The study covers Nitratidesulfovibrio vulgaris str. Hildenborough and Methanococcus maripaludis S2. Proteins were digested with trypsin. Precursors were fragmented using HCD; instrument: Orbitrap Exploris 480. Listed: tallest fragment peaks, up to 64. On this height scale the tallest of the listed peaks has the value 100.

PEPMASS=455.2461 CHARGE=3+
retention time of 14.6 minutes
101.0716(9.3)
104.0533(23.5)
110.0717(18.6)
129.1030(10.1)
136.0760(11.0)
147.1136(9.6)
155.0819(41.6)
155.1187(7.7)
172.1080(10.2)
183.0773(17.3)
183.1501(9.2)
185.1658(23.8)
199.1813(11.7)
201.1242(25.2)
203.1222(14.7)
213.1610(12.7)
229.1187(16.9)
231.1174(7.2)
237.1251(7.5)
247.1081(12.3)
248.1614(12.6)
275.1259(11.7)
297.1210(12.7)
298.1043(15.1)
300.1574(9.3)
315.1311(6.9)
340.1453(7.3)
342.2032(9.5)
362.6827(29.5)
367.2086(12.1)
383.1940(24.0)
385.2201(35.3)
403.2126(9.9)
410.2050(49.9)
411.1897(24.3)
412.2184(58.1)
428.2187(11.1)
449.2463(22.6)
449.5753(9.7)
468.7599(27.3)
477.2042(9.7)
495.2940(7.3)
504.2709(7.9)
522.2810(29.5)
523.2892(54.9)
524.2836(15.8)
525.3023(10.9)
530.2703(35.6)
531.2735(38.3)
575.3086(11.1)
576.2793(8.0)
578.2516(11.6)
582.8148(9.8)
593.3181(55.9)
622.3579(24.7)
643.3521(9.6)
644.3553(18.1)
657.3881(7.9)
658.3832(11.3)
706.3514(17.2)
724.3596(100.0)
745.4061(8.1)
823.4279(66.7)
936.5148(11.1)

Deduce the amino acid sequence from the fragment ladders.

Neutral mass 1362.716 Da (precursor m/z 455.2461, 3+).

y ions in order from the C-terminus, measured from water plus a proton (19.018):
y1 147.1136: +128.0958 = K
y2 248.1614: +101.0478 = T
y3 385.2201: +137.0587 = H
y4 522.2810: +137.0609 = H
y5 593.3181: +71.0371 = A
y6 724.3596: +131.0415 = M
y7 823.4279: +99.0683 = V
y8 936.5148: +113.0869 = L/I
MH+ - last y ion: 427.21 = unidentified residues

From the N-terminus, the b series, with one proton (1.007) as its origin:
b? 315.1311: +314.1238 = tentatively Q + W, order unknown
b? 428.2187: +113.0876 = L/I

The steps fix [314.1238 Da]LLVMAHHTK, where a mass stands for residues that they leave open. L stands for leucine or isoleucine, which have the same mass.

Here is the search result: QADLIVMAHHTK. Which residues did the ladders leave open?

314.1238 Da is QAD, whose residues add up to 314.123.
Peptide mass: 1362.708 Da (calculated).

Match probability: 99%
Fragment annotation:
101.0716 → a1
104.0533 → Imm-M
110.0717 → Imm-H
129.1030 → y1-H2O
147.1136 → y1
172.1080 → a2
183.0773 → b2-NH3
185.1658 → internal-IV-CO
201.1242 → internal-DL-CO
203.1222 → internal-VM-CO
213.1610 → internal-IV
229.1187 → internal-DL
231.1174 → internal-VM
248.1614 → y2
275.1259 → internal-HH
297.1210 → b3-H2O
298.1043 → b3-NH3
300.1574 → internal-ADL
315.1311 → b3
340.1453 → internal-MAH
342.2032 → internal-DLI
362.6827 → y6++
367.2086 → y3-H2O
385.2201 → y3
403.2126 → y7-H2O++
410.2050 → b4-H2O
411.1897 → b4-NH3
412.2184 → y7++
428.2187 → b4
449.2463 → precursor-H2O+++
468.7599 → y8++
477.2042 → internal-MAHH
504.2709 → y4-H2O
522.2810 → y4
523.2892 → b5-H2O
525.3023 → y9++
575.3086 → y5-H2O
582.8148 → y10++
593.3181 → y5
622.3579 → b6-H2O
706.3514 → y6-H2O
724.3596 → y6
823.4279 → y7
936.5148 → y8